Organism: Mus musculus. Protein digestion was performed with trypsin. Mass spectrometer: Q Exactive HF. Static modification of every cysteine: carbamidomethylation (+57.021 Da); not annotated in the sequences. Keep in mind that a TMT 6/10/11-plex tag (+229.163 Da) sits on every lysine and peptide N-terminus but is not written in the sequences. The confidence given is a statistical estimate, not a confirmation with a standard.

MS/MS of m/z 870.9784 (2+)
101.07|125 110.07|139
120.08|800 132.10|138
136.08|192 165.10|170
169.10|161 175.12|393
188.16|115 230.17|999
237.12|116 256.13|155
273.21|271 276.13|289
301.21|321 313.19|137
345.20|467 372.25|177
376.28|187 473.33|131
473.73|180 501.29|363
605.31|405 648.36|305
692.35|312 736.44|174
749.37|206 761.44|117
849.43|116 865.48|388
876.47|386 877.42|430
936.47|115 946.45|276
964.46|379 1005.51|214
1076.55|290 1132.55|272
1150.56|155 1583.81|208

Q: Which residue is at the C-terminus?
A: Arginine (R).

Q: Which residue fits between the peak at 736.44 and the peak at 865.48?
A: The step is 129.04; glutamate (E) has residue mass 129.04 and matches it.

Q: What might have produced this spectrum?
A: AAEFLDEALLTYR
Confidence: 99%

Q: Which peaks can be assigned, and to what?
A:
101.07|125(none) 110.07|139(none)
120.08|800(immonium F) 132.10|138(none)
136.08|192(immonium Y) 165.10|170(none)
169.10|161(none) 175.12|393(y1)
188.16|115(none) 230.17|999(tag ion)
237.12|116(none) 256.13|155(none)
273.21|271(a1) 276.13|289(none)
301.21|321(b1) 313.19|137(none)
345.20|467(none) 372.25|177(b2)
376.28|187(none) 473.33|131(none)
473.73|180(none) 501.29|363(b3)
605.31|405(none) 648.36|305(b4)
692.35|312(none) 736.44|174(y6)
749.37|206(none) 761.44|117(b5)
849.43|116(none) 865.48|388(y7)
876.47|386(b6) 877.42|430(none)
936.47|115(none) 946.45|276(none)
964.46|379(none) 1005.51|214(b7)
1076.55|290(b8) 1132.55|272(none)
1150.56|155(none) 1583.81|208(none)

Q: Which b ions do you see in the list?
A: b1, b2, b3, b4, b5, b6, b7 and b8.